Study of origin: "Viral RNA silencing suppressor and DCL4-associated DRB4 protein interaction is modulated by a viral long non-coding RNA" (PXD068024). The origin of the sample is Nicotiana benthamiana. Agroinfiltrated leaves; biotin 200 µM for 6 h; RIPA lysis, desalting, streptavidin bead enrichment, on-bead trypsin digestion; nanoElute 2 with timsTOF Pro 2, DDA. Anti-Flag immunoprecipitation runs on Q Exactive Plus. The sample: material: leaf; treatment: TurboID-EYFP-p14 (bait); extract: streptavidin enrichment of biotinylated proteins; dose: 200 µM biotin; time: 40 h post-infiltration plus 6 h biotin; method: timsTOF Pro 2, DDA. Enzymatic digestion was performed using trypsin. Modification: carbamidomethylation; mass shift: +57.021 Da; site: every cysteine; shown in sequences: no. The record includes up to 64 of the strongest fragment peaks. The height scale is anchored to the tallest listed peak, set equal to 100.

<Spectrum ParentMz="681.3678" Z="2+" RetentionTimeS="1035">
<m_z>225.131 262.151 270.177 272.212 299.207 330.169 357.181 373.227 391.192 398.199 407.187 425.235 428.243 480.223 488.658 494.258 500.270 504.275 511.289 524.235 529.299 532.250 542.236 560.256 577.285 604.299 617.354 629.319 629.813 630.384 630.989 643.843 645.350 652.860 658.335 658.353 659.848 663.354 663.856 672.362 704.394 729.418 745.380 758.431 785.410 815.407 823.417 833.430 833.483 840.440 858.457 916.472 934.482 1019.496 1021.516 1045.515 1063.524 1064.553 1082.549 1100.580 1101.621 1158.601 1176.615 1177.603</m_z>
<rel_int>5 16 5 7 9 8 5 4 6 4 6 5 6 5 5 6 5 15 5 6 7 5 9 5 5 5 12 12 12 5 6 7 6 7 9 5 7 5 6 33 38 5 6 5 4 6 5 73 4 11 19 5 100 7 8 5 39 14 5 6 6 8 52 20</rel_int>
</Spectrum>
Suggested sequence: GKLETESLLESR
Posterior probability: 0.99
Modified residues: none
Monoisotopic mass: 1360.7198 Da
Precursor mass error: +0.9 ppm
Bonds covered: 10 of 11
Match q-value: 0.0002
Neutral mass: 1360.721 Da
Assigned peaks: y2 262.151; b3 299.207; y3 391.192; b4 428.243; y4 504.275; b5-H2O 511.289; b5 529.299; y5 617.354; y11-H2O++ 643.843; y11++ 652.860; b6 658.335; p-H2O++ 672.362; y6 704.394; b7 745.380; y7 833.430; b8-H2O 840.440; b8 858.457; y8-H2O 916.472; y8 934.482; y9-H2O 1045.515; y9 1063.524; b10 1100.580; y10-H2O 1158.601; y10 1176.615